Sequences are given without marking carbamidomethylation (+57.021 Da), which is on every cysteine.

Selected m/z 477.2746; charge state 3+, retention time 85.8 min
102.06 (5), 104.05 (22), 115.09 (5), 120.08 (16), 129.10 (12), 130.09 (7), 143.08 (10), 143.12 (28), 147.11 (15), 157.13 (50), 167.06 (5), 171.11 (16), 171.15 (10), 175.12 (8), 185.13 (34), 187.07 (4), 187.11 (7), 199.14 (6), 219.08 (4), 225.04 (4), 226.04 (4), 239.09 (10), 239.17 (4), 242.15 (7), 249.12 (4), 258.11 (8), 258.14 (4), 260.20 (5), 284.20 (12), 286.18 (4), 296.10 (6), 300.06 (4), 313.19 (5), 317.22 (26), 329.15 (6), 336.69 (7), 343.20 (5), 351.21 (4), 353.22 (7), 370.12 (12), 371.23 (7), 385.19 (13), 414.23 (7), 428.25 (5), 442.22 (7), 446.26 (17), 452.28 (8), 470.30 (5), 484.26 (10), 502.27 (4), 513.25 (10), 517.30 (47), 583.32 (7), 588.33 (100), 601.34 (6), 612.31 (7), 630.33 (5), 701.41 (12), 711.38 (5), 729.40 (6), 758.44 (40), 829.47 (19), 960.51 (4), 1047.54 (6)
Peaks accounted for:
y(1) 147.11
y(2) 260.20
y(3) 317.22
y(4) 446.26
y(5) 517.30
y(6) 588.33
y(7)^2 351.21
y(8) 758.44
y(9) 829.47
y(10) 960.51
y(11) 1047.54
b(2) 185.13
b(3) 284.20
b(5) 470.30
b(6) 601.34
b(8) 729.40
y(1)-H2O 129.10
y(1)-NH3 130.09
y(4)-H2O 428.25
b(5)-H2O 452.28
b(6)-H2O 583.32
b(8)-H2O 711.38
a(2) 157.13
internal AA-CO 115.09
internal AA 143.08
internal AV-CO 143.12
internal AV 171.11
internal VV-CO 171.15
internal EG 187.07
internal VS 187.11
internal VV 199.14
internal SM 219.08
internal AGL 242.15
internal AEG 258.11
internal VVS 286.18
internal AGLA 313.19
internal AAEG 329.15
Imm-E 102.06
Imm-M 104.05
Best hit: LAVVSMAGLAAEGLK, near certain, 99%
Mods: none
Formula: C63H112N16O19S
Calculated monoisotopic mass: 1428.8010 Da

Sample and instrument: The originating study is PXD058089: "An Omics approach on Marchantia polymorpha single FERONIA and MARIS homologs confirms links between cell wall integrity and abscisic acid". Species of origin: Marchantia polymorpha. Protein cleavage by trypsin. Fragmentation: HCD; instrument: Q Exactive Plus.